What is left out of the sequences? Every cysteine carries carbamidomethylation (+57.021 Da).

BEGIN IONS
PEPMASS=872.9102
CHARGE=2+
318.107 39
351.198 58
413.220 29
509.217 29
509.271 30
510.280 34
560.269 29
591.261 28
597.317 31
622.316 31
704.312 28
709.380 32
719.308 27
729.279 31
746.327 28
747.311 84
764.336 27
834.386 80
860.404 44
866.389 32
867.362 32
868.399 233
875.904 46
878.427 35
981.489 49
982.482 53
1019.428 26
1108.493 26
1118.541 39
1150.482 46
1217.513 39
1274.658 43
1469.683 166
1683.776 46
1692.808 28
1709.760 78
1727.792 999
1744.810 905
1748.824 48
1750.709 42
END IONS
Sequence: QFSYTHICAGASAFGK
Confidence in the match: 90%
Modified residues: only the fixed ones; Elemental formula: C78H113N21O23S; Calculated monoisotopic mass: 1743.8039 Da; Matched intensity: 43%; Bonds covered: 6 of 15; Protein: Electron transfer flavoprotein subunit alpha, mitochondrial (Etfa, Q99LC5); Position in protein: 102-117; Precursor neutral mass: 1743.806 Da
Labelled peaks: 509.27 y5, 868.40 y9, 981.49 y10, 1118.54 y11, 1469.68 y14, 764.34 b6, 1108.49 b9, 746.33 b6-H2O, 747.31 b6-NH3, 1744.81 precursor

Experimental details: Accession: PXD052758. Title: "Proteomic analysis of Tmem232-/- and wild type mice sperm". organism=Mus musculus. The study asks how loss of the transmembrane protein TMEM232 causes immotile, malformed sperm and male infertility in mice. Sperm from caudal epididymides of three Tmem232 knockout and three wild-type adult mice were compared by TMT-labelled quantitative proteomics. The sample: material: sperm from caudal epididymis; time: 8 weeks old; multiplexed genotypes: Tmem232 knockout and wild type. Proteins were subjected to digestion with trypsin. Mass spectrometer used: timsTOF Pro. Multiply charged fragments may be listed at their singly charged m/z, since the data were charge-deconvoluted.